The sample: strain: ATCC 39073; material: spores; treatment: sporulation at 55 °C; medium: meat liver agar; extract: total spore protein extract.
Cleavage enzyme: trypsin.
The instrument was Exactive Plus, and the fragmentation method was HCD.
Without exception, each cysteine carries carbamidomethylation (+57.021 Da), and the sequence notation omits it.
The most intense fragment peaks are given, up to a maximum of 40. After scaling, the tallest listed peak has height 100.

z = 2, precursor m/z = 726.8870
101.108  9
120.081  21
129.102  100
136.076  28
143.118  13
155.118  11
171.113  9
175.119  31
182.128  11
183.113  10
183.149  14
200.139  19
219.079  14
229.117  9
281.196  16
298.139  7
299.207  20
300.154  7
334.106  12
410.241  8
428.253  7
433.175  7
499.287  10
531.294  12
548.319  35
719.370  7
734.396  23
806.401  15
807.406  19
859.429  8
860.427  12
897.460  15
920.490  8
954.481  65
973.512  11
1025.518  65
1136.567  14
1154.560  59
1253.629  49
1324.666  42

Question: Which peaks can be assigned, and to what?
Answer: 175.12 [y1+ +R] | 548.32 [y4+ +PLY] | 734.40 [y5+ +W] | 897.46 [y6+ +Y] | 954.48 [y7+ +G] | 1025.52 [y8+ +A] | 1154.56 [y9+ +E] | 1253.63 [y10+ +V] | 1324.67 [y11+ +A] | 200.14 [b2+ +KA] | 299.21 [b3+ +V] | 428.25 [b4+ +E] | 499.29 [b5+ +A] | 719.37 [b7+ +GY] | 531.29 [y4-NH3+] | 182.13 [b2-H2O+] | 183.11 [b2-NH3+] | 281.20 [b3-H2O+] | 410.24 [b4-H2O+] | 101.11 [a1+] | 143.12 [AV-CO internal] | 171.11 [AV internal] | 229.12 [VE internal] | 300.15 [AVE internal] | 136.08 [Y immonium]

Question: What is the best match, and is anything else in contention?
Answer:
1. KAVEAGYWPLYR	99%